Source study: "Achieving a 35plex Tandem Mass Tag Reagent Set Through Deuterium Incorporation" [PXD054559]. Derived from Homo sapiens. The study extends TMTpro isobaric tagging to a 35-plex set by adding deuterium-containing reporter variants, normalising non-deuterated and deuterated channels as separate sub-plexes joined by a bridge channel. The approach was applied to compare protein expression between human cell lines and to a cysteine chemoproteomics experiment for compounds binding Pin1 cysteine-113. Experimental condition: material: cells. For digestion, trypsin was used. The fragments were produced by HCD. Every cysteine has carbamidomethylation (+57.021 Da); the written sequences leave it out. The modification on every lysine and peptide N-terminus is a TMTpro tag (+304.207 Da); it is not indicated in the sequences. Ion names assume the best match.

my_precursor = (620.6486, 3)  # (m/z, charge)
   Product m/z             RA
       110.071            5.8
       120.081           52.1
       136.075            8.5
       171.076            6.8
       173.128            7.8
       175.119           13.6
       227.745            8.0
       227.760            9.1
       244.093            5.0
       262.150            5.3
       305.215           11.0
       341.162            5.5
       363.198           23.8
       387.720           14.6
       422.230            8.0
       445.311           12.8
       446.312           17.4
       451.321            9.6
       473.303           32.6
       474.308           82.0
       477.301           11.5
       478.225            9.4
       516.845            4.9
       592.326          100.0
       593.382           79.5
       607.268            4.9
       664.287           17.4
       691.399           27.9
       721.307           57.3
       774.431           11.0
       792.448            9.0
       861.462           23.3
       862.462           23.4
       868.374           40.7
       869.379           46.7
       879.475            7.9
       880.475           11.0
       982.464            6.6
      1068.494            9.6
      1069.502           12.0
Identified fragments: 175.119 (y1), 262.150 (y2), 363.198 (y3), 478.225 (y4), 607.268 (y5), 664.287 (y6), 721.307 (y7), 868.374 (y8), 1068.494 (y10), 477.301 (b2), 592.326 (b3), 691.399 (b4), 792.448 (b5), 879.475 (b6), 774.431 (b5-H2O), 861.462 (b6-H2O), 244.093 (int GGE), 120.081 (imm. F), 305.215 (tag ion), 862.462 (b6-H2O 13C), 1069.502 (y10 13C)
Peptide: TADVTSLFGGEDTSR
Est. probability: 99%
Modifications: only the fixed ones
Molecular formula: C72[13C]7H127N19[15N]2O30
Share of listed intensity explained: 56%
Backbone bonds with an ion: 13 of 14
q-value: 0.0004
Precursor neutral mass: 1858.924 Da